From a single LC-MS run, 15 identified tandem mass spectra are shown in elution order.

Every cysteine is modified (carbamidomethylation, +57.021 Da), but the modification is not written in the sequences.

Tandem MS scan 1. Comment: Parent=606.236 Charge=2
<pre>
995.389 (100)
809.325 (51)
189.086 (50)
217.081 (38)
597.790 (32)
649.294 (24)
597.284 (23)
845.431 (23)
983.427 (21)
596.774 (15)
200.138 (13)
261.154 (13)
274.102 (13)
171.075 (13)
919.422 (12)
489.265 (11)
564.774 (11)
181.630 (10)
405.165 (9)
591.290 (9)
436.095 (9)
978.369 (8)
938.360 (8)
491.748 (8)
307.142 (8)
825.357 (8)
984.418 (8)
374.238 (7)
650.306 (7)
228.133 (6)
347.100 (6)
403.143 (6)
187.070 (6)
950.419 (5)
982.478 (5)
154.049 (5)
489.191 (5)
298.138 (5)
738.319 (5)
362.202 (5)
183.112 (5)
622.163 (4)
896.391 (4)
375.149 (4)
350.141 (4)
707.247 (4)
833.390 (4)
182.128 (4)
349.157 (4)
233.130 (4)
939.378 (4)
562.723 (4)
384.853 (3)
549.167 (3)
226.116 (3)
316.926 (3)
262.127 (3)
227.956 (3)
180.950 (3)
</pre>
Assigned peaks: {"internal EG": 187.070, "a2": 189.086, "b2": 217.081, "y2": 261.154, "b3": 274.102, "internal GEC": 347.100, "y3": 374.238, "a4": 375.149, "b4": 403.143, "y6^2": 405.165, "internal CCD": 436.095, "y8-H2O^2": 489.191, "y4": 489.265, "y9^2": 562.723, "y5": 649.294, "y6": 809.325, "y7": 938.360, "y8-NH3": 978.369, "y8": 995.389}
Best candidate: SEGECCDLNK
Match confidence: confident
Close rivals: none
PTMs: only the fixed ones
Intensity explained: 54%
Bond coverage: 8 of 9
Species: Saccharomyces cerevisiae
Order not shown by the fragments: N9-K10
Probable second peptide in the scan: QVSASM[Oxidation]GQVCK [z=2] - b2 228.133, y2 307.142, y5 591.290, y6 738.319, y7 825.357, y8 896.391, y9 983.427

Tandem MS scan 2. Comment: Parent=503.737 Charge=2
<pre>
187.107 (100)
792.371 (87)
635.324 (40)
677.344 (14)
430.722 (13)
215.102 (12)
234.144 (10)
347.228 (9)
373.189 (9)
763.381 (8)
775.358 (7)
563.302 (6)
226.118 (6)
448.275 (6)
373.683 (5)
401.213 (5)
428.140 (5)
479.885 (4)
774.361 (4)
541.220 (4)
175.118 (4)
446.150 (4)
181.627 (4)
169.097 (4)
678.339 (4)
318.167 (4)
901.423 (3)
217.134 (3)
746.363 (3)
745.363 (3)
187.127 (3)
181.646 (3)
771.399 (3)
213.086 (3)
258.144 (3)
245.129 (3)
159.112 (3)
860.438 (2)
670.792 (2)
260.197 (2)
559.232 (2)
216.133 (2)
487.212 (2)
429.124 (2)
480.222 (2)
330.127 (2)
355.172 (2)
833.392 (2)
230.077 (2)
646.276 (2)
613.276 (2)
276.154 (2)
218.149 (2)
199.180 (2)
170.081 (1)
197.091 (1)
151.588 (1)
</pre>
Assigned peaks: {"a2": 187.107, "b2-H2O": 197.091, "b2": 215.102, "y2-H2O": 216.133, "internal DN": 230.077, "y2": 234.144, "b3": 330.127, "y3": 347.228, "internal DNDT": 446.150, "y4": 448.275, "y5": 563.302, "y6": 677.344, "y7-H2O": 774.361, "y7": 792.371}
Best candidate: DVDNDTLSK
Match confidence: confident
Close rivals: none
PTMs: none
Intensity explained: 58%
Bond coverage: 6 of 8
Species: Saccharomyces cerevisiae
Order not shown by the fragments: D1-V2, S8-K9
Probable second peptide in the scan: FPQPHPER [z=2] - y1 175.118, b2 245.129, y3 401.213, y5 635.324, y6 763.381, b7 833.392, y7 860.438

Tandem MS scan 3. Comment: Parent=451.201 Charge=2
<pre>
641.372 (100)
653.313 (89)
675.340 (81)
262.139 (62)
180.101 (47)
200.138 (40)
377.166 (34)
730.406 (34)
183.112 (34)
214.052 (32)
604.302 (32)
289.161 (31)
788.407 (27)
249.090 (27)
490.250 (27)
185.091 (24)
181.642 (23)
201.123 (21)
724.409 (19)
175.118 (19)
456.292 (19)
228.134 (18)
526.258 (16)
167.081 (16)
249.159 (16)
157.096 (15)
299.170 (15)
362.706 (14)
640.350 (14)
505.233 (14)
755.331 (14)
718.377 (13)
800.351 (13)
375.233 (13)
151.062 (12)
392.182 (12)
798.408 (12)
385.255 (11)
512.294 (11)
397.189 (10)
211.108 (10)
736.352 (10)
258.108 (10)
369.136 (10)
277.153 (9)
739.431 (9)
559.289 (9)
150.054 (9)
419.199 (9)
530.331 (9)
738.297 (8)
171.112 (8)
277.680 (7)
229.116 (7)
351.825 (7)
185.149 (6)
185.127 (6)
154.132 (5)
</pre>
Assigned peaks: {"b2-CH4SO": 185.091, "b2": 249.090, "y2": 262.139, "y3": 377.166, "internal YLD": 392.182, "y4": 490.250, "y5": 653.313, "y6-CH4SO": 736.352, "y6": 800.351}
Best candidate: TM[Oxidation]YLDDK
Match confidence: confident
Close rivals: none
PTMs: oxidation on M2
Intensity explained: 24%
Bond coverage: 5 of 6
Species: Saccharomyces cerevisiae
Order not shown by the fragments: D6-K7

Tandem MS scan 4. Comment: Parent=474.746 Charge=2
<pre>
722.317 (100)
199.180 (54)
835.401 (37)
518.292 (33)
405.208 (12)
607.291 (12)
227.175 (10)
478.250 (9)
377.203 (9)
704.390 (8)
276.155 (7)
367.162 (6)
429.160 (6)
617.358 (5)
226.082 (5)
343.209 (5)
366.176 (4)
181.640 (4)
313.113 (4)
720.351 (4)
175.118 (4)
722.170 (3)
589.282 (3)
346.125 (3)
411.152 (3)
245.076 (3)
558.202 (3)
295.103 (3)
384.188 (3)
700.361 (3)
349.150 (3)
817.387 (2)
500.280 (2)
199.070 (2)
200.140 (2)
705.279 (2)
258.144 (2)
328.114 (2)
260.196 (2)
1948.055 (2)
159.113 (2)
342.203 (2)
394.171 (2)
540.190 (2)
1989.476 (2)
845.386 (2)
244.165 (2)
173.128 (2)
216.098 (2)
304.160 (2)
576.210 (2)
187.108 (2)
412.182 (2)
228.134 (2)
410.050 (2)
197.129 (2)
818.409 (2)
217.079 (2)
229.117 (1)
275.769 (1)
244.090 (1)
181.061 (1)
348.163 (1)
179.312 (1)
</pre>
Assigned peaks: {"a2": 199.180, "b2": 227.175, "internal LD": 229.117, "internal DE": 245.076, "y2-H2O": 258.144, "y2": 276.155, "internal DET-H2O": 328.114, "b3": 342.203, "internal DET": 346.125, "y3": 377.203, "y4": 478.250, "y5-H2O": 589.282, "y5": 607.291, "y6": 722.317, "y7-H2O": 817.387, "y7": 835.401}
Best candidate: LLDETTEK
Match confidence: confident
Close rivals: none
PTMs: none
Intensity explained: 60%
Bond coverage: 6 of 7
Species: Saccharomyces cerevisiae
Order not shown by the fragments: E7-K8

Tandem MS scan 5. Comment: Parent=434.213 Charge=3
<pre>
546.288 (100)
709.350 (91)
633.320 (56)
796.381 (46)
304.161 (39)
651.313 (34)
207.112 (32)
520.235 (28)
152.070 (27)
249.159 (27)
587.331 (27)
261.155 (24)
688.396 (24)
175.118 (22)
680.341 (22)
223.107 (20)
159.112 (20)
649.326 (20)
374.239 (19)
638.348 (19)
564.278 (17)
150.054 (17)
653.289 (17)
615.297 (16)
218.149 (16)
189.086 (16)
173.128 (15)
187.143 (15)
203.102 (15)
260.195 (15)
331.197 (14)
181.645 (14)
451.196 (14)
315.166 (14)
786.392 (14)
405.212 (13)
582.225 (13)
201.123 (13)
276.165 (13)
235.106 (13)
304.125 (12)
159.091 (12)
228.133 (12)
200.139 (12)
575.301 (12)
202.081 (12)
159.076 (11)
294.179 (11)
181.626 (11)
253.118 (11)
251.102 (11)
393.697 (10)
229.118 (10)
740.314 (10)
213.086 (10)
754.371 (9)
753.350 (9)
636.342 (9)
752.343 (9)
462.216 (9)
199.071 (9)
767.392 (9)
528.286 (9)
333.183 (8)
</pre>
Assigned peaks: {"b2": 159.076, "y3": 331.197, "y7^2": 393.697, "y11^2": 615.297, "y6": 649.326, "y7": 786.392}
Best candidate: ASNLEHGFNPSK
Match confidence: probable
Close rivals: none
PTMs: none
Intensity explained: 7%
Bond coverage: 5 of 11
Species: Saccharomyces cerevisiae
Order not shown by the fragments: N3-E5, G7-N9, P10-K12

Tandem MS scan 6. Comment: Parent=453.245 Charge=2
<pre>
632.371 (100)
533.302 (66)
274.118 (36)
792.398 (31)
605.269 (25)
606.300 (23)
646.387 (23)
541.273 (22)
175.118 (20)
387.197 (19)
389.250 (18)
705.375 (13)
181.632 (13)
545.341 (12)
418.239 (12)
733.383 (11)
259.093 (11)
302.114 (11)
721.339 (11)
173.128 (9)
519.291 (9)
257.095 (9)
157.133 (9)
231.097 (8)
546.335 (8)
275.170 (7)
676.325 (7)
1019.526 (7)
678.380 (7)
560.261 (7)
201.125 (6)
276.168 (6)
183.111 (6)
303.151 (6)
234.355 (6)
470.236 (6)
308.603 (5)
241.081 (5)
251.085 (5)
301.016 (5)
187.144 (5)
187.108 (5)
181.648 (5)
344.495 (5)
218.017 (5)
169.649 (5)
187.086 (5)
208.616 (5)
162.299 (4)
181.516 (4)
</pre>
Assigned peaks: {"y1": 175.118, "b2": 274.118, "y3": 389.250, "y5": 545.341, "y6": 632.371, "y7": 792.398}
Best candidate: LCSGVTIR
Match confidence: confident
Close rivals: none
PTMs: only the fixed ones
Intensity explained: 33%
Bond coverage: 5 of 7
Species: Saccharomyces cerevisiae
Order not shown by the fragments: G4-V5, T6-I7

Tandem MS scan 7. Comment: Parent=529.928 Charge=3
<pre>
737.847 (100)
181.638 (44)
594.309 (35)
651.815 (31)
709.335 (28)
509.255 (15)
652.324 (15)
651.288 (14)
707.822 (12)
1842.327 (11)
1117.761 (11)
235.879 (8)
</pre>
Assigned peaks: {"y8^2": 509.255, "y10^2": 594.309, "y11^2": 651.815, "y12^2": 709.335, "y13^2": 737.847}
Best candidate: LGDDGLIENNRTDR
Match confidence: probable
Close rivals: none
PTMs: none
Intensity explained: 65%
Bond coverage: 5 of 13
Order not shown by the fragments: G5-L6, I7-R14

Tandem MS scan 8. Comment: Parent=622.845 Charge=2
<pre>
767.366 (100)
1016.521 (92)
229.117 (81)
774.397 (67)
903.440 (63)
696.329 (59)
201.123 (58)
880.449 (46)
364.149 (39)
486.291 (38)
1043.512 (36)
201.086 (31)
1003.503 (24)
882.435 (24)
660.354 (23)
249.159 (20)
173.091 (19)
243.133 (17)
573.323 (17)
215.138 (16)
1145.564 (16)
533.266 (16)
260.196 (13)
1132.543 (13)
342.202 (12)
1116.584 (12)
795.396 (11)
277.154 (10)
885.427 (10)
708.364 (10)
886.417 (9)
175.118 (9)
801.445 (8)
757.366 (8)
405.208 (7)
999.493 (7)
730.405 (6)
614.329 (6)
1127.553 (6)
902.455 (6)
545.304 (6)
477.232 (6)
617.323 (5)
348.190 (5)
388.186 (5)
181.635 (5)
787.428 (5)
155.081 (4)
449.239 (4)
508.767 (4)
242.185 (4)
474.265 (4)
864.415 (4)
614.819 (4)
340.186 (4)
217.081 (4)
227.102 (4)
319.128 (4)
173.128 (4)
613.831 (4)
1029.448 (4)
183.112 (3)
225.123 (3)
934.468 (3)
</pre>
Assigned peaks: {"y1": 175.118, "b2": 242.185, "p-NH3^2": 614.329, "y6": 787.428, "y7-NH3": 885.427, "y7": 902.455, "y8": 1003.503, "y9": 1116.584}
Best candidate: KLTDEEIQLR
Match confidence: probable
Close rivals: none
PTMs: none
Intensity explained: 6%
Bond coverage: 5 of 9
Species: Saccharomyces cerevisiae
Order not shown by the fragments: E5-L9

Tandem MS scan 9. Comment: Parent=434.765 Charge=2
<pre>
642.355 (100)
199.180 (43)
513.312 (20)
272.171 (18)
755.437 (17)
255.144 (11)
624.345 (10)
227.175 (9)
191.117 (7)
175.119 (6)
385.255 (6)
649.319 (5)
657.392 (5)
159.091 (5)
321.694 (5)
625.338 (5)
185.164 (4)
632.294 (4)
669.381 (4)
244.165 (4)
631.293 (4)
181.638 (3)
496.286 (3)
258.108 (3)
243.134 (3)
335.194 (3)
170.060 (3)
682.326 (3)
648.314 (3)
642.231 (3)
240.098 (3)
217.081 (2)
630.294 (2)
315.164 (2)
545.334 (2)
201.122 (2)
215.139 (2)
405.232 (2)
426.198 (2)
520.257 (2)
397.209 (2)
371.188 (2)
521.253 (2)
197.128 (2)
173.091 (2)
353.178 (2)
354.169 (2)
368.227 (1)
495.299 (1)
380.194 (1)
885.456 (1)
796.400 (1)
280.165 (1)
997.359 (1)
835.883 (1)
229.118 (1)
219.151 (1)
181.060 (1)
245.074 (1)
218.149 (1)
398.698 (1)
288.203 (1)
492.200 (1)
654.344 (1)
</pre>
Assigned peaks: {"y1": 175.119, "a2": 199.180, "internal IE-CO": 215.139, "b2": 227.175, "internal EQ-H2O": 240.098, "internal IE": 243.134, "y2-NH3": 255.144, "internal EQ": 258.108, "y2": 272.171, "internal IEQ-H2O": 353.178, "y3-NH3": 368.227, "internal IEQ": 371.188, "y3": 385.255, "y4-H2O": 495.299, "y4-NH3": 496.286, "y4": 513.312, "y5-H2O": 624.345, "y5": 642.355, "y6": 755.437}
Best candidate: LIEQIPR
Match confidence: confident
Close rivals: none
PTMs: none
Intensity explained: 70%
Bond coverage: 6 of 6
Species: Saccharomyces cerevisiae
Order not shown by the fragments: none

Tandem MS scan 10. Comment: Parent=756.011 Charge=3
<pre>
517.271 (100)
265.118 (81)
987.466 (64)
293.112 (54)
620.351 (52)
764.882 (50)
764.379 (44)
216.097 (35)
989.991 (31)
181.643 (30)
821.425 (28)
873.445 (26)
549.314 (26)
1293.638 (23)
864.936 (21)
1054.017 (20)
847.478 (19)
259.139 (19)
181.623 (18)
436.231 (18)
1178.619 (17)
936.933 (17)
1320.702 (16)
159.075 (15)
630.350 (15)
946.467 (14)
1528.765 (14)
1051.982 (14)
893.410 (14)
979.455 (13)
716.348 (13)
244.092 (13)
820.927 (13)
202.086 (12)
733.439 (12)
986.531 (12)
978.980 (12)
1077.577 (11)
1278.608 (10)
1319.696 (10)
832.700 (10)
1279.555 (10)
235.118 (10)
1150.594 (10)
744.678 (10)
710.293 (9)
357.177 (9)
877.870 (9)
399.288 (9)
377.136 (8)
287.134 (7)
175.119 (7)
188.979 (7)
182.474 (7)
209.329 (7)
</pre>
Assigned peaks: {"y1": 175.119, "internal EN-CO": 216.097, "internal PH": 235.118, "internal EN": 244.092, "a2": 265.118, "b2": 293.112, "internal ENI": 357.177, "y3": 436.231, "y4": 549.314, "y5": 620.351, "y6": 733.439, "y13^2": 764.379, "y13^2+i": 764.882, "y7": 847.478, "y15^2": 893.410, "y16^2": 936.933, "y17^2": 987.466, "y18^2": 1051.982, "y9": 1077.577, "y10": 1178.619, "y11": 1293.638}
Best candidate: YETSEEPHDTTENIALFNR
Match confidence: confident
Close rivals: none
PTMs: none
Intensity explained: 51%
Bond coverage: 14 of 18
Species: Saccharomyces cerevisiae
Order not shown by the fragments: P7-H8, T11-E12, F17-N18

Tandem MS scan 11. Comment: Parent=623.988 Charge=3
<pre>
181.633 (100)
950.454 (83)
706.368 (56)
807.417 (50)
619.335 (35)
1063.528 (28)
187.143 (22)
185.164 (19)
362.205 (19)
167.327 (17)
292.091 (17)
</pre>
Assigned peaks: {"a2": 185.164, "y3": 362.205, "y6": 619.335, "y7": 706.368, "y8": 807.417, "b9": 950.454, "b10": 1063.528}
Best candidate: VLDDHLGAEITSGSITNK
Match confidence: probable
Close rivals: none
PTMs: none
Intensity explained: 65%
Bond coverage: 5 of 17
Species: Saccharomyces cerevisiae
Order not shown by the fragments: V1-E9, G13-I15, T16-K18

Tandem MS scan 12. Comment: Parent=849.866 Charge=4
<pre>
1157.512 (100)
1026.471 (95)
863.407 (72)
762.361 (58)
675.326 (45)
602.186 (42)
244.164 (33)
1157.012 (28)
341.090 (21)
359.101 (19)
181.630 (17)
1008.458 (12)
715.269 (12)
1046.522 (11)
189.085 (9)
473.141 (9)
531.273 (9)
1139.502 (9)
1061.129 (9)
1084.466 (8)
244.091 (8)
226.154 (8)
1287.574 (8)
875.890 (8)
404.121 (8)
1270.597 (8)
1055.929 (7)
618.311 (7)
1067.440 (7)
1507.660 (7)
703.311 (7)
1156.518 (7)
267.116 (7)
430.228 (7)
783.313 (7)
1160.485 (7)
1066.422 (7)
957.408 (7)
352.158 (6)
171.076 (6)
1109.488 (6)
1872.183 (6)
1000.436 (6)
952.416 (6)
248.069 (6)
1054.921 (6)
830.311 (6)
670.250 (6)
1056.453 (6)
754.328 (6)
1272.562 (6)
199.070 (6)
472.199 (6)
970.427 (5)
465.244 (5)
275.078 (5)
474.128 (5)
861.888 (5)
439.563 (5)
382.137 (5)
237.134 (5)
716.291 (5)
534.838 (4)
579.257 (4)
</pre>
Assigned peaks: {"a2": 189.085, "b2-H2O": 199.070, "y2-H2O": 226.154, "internal VH": 237.134, "internal NE": 244.091, "y2": 244.164, "internal SC": 248.069, "internal CN": 275.078, "internal DVH": 352.158, "b3-H2O": 359.101, "internal CNE": 404.121, "y4": 430.228, "internal IDVH": 465.244, "internal NEID": 472.199, "b4-H2O": 473.141, "b4-NH3": 474.128, "y5": 531.273, "y11^2": 579.257, "b5-H2O": 602.186, "y6": 618.311, "y7": 675.326, "b6-H2O": 715.269, "y8": 762.361, "y9": 863.407, "y10-H2O": 1008.458, "y10": 1026.471, "b18-H2O^2": 1054.921, "b9-H2O": 1066.422, "y11-H2O": 1139.502, "y21^2": 1157.012, "y11": 1157.512, "y12": 1270.597}
Best candidate: ESCNEIDVHPPGKDDLCCIMYTSGSTGEPK
Match confidence: probable
Close rivals: none
PTMs: only the fixed ones
Intensity explained: 74%
Bond coverage: 11 of 29
Species: Saccharomyces cerevisiae
Order not shown by the fragments: E1-H9, P10-C18, G27-E28, P29-K30

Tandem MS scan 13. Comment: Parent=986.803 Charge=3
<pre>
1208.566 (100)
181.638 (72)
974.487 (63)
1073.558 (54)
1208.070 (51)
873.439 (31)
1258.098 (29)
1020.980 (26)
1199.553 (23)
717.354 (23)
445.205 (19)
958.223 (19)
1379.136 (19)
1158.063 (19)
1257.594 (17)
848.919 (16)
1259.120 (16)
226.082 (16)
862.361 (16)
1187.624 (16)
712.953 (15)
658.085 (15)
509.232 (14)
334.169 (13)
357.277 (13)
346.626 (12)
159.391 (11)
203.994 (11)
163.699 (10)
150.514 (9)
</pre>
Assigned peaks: {"b4": 445.205, "y6": 717.354, "y16^2": 848.919, "y8": 873.439, "y9": 974.487, "y19^2": 1020.980, "y10": 1073.558, "y22-NH3^2": 1199.553, "y22^2": 1208.070, "y22^2+i": 1208.566, "y23^2": 1257.594, "y23^2+i": 1258.098}
Best candidate: TTNQVTCLAWSHDGNSIVTGVENGELR
Match confidence: probable
Close rivals: none
PTMs: only the fixed ones
Intensity explained: 59%
Bond coverage: 8 of 26
Species: Saccharomyces cerevisiae
Order not shown by the fragments: T1-Q4, T6-L8, A9-S11, H12-I17, G20-V21, E22-R27

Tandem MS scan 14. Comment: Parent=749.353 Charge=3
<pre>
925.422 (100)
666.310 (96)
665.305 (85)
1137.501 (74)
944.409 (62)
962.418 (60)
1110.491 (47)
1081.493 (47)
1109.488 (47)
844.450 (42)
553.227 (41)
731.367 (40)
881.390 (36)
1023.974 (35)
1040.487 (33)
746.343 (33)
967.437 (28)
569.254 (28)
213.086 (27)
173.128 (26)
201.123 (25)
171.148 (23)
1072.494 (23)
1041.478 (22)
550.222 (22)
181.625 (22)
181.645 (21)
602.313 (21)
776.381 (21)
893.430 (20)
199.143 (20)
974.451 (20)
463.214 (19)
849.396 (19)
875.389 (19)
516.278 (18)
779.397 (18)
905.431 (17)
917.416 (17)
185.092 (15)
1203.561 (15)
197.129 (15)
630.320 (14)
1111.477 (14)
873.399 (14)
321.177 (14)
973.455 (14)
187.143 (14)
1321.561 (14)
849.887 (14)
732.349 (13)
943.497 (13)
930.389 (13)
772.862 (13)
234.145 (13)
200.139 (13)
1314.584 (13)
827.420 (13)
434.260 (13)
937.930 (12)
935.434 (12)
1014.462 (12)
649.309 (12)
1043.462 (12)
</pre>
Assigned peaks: {"y2": 234.145, "y5": 553.227, "y6-CH4SO": 602.313, "y6": 666.310, "y7": 779.397, "y8": 893.430, "b9": 930.389, "b10": 1043.462, "y10": 1203.561}
Best candidate: ANQGSQSQELYFNIIGM[Oxidation]DSK
Match confidence: probable
Close rivals: none
PTMs: oxidation on M17
Intensity explained: 14%
Bond coverage: 7 of 19
Species: Saccharomyces cerevisiae
Order not shown by the fragments: A1-E9, Y11-F12, G16-D18, S19-K20

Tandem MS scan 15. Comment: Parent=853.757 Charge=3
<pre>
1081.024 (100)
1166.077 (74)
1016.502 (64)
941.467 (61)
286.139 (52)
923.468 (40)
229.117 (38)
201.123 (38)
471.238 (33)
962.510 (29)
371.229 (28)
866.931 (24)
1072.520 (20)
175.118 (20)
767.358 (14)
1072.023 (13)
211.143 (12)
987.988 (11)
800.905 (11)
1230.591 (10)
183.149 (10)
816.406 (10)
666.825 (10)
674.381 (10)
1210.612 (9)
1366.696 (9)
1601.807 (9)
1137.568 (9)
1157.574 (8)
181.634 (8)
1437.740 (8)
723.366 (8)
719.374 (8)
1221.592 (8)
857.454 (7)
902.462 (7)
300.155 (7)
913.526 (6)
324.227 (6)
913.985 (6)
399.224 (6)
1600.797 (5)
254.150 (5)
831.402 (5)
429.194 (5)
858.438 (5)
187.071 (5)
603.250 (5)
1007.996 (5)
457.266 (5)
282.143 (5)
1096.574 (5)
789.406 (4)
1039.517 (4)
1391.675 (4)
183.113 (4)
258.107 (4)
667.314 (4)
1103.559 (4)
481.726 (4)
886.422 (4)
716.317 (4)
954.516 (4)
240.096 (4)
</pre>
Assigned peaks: {"y1": 175.118, "internal EG": 187.071, "a2": 201.123, "b2": 229.117, "internal EGI-H2O": 282.143, "b3": 286.139, "internal EGI": 300.155, "a4": 371.229, "b4": 399.224, "internal EGIE": 429.194, "y7^2": 471.238, "y10^2": 666.825, "y11^2": 723.366, "internal PFNRHD": 767.358, "y12^2": 816.406, "y13^2": 866.931, "y14^2": 923.468, "y7": 941.467, "y15^2": 987.988, "y16-NH3^2": 1007.996, "y16^2": 1016.502, "y17-H2O^2": 1072.023, "y17-NH3^2": 1072.520, "y17^2": 1081.024, "y18^2": 1137.568, "y19^2": 1166.077, "y20-H2O^2": 1221.592, "y20^2": 1230.591, "b14-H2O": 1600.797, "b14-H2O+i": 1601.807}
Best candidate: VEGIEGEITWIYIDPFNRHDR
Match confidence: confident
Close rivals: none
PTMs: none
Intensity explained: 76%
Bond coverage: 13 of 20
Species: Saccharomyces cerevisiae
Order not shown by the fragments: Y12-D14, P15-D20

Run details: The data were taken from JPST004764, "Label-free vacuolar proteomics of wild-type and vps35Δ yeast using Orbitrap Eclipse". The sample is from Saccharomyces cerevisiae. Protease used: trypsin. MS/MS on Orbitrap Eclipse, fragmentation by HCD.